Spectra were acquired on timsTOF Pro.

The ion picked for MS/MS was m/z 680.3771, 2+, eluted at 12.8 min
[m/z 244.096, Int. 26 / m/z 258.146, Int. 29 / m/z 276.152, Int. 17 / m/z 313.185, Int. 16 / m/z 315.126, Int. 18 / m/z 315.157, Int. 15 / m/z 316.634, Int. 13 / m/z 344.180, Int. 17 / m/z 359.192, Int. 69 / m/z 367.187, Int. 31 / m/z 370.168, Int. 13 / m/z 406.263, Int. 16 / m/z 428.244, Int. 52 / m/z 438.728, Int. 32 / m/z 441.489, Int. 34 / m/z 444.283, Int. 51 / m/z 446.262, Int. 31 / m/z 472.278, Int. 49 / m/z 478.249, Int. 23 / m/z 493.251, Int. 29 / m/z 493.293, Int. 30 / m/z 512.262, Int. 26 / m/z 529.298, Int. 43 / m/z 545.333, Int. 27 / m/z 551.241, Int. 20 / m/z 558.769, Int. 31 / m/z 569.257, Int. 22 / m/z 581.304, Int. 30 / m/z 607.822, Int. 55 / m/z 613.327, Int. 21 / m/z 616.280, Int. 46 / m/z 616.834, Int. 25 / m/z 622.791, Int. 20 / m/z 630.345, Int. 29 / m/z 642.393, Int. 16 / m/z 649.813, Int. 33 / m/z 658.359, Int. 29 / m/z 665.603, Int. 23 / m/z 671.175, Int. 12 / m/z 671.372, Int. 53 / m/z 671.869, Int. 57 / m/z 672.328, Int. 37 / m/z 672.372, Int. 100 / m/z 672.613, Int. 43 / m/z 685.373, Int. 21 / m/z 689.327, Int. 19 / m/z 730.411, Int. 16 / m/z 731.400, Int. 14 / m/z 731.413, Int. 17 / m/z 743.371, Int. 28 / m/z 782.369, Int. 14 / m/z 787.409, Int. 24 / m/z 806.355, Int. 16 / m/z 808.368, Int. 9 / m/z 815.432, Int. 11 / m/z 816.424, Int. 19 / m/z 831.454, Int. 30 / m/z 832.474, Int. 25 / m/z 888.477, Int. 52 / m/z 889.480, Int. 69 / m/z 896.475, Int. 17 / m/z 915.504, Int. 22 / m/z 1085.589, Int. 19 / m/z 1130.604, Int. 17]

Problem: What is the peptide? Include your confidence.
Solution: {"KTELGTGQVVAEK": "confident, 99%"}

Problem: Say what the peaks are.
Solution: 258.15 = y2-H2O | 276.15 = y2 | 344.18 = TEL internal | 359.19 = b3 | 428.24 = y4-H2O | 444.28 = a4 | 446.26 = y4 | 472.28 = b4 | 512.26 = b5-NH3 | 529.30 = b5 | 545.33 = y5 | 607.82 = y12-NH3^2 | 613.33 = b6-NH3 | 630.35 = b6 | 671.37 = precursor-H2O^2 | 671.87 = precursor-NH3^2 | 730.41 = y7 | 815.43 = b8 | 831.45 = y8 | 888.48 = y9 | 896.48 = b9-H2O | 1130.60 = y11

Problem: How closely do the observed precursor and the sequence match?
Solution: Theoretical m/z = 680.3775, thus error = -0.7 ppm.

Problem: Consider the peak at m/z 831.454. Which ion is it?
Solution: The signal at m/z 831.454 is annotated y8: the last 8 residues (TGQVVAEK), charge 1+.